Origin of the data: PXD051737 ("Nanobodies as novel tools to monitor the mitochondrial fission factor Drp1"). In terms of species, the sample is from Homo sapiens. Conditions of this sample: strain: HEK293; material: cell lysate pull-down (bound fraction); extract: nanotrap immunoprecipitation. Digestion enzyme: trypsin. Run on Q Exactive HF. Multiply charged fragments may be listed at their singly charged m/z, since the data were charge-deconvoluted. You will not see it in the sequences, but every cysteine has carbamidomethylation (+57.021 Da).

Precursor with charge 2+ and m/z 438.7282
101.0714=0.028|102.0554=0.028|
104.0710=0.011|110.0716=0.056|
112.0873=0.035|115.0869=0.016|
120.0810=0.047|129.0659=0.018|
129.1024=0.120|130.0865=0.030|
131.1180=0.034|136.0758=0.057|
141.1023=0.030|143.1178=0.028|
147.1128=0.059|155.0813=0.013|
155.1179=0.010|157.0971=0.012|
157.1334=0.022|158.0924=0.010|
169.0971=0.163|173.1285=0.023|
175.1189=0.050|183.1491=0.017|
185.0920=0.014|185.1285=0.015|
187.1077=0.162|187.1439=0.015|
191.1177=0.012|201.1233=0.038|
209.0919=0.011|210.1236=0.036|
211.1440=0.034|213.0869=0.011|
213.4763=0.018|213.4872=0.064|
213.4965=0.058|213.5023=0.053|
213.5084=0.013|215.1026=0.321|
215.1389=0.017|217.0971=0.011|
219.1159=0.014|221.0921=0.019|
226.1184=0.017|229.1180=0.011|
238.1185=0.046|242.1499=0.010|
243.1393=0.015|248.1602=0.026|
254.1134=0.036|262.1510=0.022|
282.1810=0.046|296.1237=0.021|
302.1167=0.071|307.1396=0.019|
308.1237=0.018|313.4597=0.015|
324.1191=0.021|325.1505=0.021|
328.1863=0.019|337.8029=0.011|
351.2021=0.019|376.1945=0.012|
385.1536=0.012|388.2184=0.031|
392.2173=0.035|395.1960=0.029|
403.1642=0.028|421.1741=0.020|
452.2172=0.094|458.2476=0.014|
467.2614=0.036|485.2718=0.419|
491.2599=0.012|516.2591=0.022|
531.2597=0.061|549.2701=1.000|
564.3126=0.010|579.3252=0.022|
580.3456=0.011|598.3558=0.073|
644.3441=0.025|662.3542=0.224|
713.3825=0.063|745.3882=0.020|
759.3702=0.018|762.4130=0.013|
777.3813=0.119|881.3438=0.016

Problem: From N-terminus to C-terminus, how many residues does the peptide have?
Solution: Residues: 8.

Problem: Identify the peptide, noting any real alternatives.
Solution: VDLPGM(+15.99)TK
Posterior probability: 99%

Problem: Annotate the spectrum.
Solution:
129.10  y(1)-H2O
130.09  y(1)-NH3
147.11  y(1)
155.08  int(PG)
183.15  int(LP-CO)
187.11  a(2)
201.12  int(DL-CO)
211.14  int(LP)
215.10  b(2)
229.12  int(DL)
248.16  y(2)
302.12  int(PGM(+15.99))
328.19  b(3)
388.22  y(4)-CH4SO
395.20  y(3)
403.16  int(PGM(+15.99)T)
452.22  y(4)
485.27  y(5)-CH4SO
531.26  y(5)-H2O
549.27  y(5)
598.36  y(6)-CH4SO
644.34  y(6)-H2O
662.35  y(6)
713.38  y(7)-CH4SO
759.37  y(7)-H2O
777.38  y(7)

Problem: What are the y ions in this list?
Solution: y1, y2, y3, y4, y5, y6 and y7.